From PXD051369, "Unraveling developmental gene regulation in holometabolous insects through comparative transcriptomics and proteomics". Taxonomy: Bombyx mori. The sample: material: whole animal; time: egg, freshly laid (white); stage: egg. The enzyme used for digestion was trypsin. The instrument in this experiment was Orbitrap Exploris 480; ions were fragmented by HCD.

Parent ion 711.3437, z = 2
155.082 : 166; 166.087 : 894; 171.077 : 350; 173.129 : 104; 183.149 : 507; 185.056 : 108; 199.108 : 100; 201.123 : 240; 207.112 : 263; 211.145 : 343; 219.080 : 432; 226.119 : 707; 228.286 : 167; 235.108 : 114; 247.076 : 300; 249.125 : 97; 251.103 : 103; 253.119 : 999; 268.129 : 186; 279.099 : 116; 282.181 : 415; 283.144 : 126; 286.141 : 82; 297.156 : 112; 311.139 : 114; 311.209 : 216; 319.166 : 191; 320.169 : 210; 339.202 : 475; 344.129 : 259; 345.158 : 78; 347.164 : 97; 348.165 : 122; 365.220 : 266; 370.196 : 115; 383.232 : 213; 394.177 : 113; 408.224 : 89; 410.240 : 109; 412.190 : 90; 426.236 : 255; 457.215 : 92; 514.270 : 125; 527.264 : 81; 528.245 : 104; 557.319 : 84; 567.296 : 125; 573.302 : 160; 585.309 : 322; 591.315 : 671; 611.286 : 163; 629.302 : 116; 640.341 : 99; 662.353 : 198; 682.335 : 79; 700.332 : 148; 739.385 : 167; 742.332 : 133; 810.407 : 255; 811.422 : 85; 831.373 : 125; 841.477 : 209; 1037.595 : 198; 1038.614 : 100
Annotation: 166.087 y1 +F, 253.119 y2 +S, 591.315 y6, 662.353 y7 +A, 247.076 b2 +DM, 344.129 b3 +P, 457.215 b4 +I, 528.245 b5 +A, 629.302 b6 +T, 831.373 b8 +MA, 235.108 y2-H2O, 573.302 y6-H2O, 611.286 b6-H2O, 742.332 b7-H2O, 219.080 a2, 226.119 int APG, 282.181 int PIA, 297.156 int APGA, 339.202 int PGAL, 383.232 int PIAT, 426.236 int PGALS, 514.270 int PIATM, 585.309 int PIATMA
Rank 1: DMPIATMAPGALSF (0.99)
Formula: C63H100N14O19S2
Mass error: -0.1 ppm
Share of listed intensity explained: 53%
Bond coverage: 9 of 13
Precursor neutral mass: 1420.673 Da
Cleavage: one end was not made by the enzyme